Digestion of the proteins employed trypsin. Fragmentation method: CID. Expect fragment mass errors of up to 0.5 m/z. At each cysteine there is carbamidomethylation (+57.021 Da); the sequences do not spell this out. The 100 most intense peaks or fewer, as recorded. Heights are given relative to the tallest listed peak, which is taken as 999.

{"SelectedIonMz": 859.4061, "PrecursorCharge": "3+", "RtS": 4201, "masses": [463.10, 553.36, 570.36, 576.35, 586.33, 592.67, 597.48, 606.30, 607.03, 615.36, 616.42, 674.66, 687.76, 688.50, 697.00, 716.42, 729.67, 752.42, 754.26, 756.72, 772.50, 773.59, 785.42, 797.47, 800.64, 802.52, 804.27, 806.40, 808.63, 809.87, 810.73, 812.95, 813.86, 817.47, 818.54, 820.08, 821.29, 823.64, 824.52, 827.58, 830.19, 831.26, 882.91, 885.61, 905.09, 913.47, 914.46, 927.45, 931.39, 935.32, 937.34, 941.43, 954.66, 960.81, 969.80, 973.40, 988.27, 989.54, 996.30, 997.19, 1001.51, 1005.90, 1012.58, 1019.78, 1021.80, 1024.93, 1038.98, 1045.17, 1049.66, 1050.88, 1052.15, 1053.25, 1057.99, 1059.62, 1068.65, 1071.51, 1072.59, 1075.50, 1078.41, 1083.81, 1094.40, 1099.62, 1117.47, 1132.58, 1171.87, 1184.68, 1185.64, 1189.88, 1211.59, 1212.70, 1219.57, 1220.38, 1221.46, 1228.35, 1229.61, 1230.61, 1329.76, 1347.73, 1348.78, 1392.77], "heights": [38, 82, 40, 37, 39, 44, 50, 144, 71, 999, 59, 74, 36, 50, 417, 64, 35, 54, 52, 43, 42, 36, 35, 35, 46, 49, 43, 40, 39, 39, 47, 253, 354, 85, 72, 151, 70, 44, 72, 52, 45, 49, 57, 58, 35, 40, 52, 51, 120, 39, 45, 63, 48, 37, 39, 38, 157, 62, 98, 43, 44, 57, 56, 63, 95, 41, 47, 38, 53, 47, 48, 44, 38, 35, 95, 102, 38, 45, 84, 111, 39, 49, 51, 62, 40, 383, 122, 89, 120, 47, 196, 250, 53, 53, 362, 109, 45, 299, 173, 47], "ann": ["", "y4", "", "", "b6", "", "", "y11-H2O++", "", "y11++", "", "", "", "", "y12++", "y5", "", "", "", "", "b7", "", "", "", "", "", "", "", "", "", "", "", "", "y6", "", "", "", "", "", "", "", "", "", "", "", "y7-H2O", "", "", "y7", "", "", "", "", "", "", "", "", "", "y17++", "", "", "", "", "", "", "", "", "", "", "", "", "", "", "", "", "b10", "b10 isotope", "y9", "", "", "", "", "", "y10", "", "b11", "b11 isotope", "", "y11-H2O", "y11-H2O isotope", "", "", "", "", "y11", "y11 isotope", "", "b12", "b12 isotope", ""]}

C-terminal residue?
K = lysine.

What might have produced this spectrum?
TGQGLEWIGEIYPGSGNTYYNEK - near certain

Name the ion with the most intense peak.
Ion: y11++. m/z: 615.36. Corresponds to the last 11 residues (PGSGNTYYNEK), charge 2+.

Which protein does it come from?
IgG1 heavy chain VDJ region (X5J5F8, Mus musculus), residues 34 to 56; the same sequence is also encoded elsewhere (other genes: 1).

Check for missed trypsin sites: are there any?
Missed sites: 0.